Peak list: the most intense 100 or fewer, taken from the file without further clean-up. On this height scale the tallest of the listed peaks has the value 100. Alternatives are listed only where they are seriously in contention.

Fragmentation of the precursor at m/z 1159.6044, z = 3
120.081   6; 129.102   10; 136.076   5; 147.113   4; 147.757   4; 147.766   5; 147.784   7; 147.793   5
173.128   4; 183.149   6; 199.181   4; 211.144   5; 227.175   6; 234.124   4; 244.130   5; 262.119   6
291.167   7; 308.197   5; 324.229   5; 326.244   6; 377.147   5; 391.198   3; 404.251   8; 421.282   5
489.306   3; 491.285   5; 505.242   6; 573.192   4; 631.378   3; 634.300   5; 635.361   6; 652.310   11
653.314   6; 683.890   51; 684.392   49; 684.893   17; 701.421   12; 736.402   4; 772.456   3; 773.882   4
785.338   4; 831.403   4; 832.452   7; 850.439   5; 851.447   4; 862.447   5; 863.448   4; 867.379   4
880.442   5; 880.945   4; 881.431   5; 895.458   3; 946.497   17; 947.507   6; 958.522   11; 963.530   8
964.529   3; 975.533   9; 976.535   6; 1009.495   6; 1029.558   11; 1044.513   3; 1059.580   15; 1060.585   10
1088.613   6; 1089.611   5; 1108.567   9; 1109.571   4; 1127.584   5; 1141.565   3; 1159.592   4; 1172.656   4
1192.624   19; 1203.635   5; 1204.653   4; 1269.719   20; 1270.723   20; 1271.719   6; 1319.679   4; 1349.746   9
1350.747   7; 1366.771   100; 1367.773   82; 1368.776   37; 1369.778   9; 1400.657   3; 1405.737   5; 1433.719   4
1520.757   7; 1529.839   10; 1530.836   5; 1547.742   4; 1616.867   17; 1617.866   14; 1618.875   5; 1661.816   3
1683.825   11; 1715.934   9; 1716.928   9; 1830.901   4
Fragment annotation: 147.11 y1, 404.25 y4, 631.38 y6, 832.45 y8, 946.50 y9, 1059.58 y10, 1172.66 y11, 1269.72 y12, 635.36 y12^2, 1366.77 y13, 683.89 y13^2, 1529.84 y14, 1616.87 y15, 1715.93 y16, 262.12 b2, 377.15 b3, 505.24 b4, 652.31 b5, 862.45 b7, 975.53 b8, 1088.61 b9, 1203.64 b10, 1547.74 b13, 831.40 b14^2, 129.10 y1-H2O, 1349.75 y13-NH3, 634.30 b5-H2O, 234.12 a2, 183.15 internal PL-CO, 199.18 internal LL-CO, 211.14 internal PL, 227.18 internal LL, 244.13 internal DK, 308.20 internal PPI, 324.23 internal PLL, 391.20 internal FDK, 421.28 internal PPII, 120.08 imm(F), 136.08 imm(Y), 653.31 b5 M+1, 684.39 y13^2 M+1, 684.89 y13^2 M+2, 863.45 b7 M+1, 947.51 y9 M+1, 976.54 b8 M+1, 1060.59 y10 M+1, 1089.61 b9 M+1, 1204.65 b10 M+1, 1270.72 y12 M+1, 1271.72 y12 M+2, 1350.75 y13-NH3 M+1, 1367.77 y13 M+1, 1368.78 y13 M+2, 1369.78 y13 M+3, 1530.84 y14 M+1, 1617.87 y15 M+1, 1618.88 y15 M+2, 1716.93 y16 M+1
Proposed peptide: NFDKFPLLLDDN(+0.98)NNVVSYPPIINSNNIGSLK with an M+1 precursor [65%]; NFDKFPLLLDDNN(+0.98)NVVSYPPIINSNNIGSLK with an M+1 precursor [20%]
Observed mass: 3475.791 Da (M+1 peak)

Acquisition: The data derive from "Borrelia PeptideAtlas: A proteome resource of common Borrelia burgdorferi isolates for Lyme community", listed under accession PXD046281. The sample under study is from Borreliella burgdorferi. Experimental condition: run type: fraction series; strain: B31-5A4; extract: total proteome, high pH reversed-phase fractionation; fraction: fraction 12.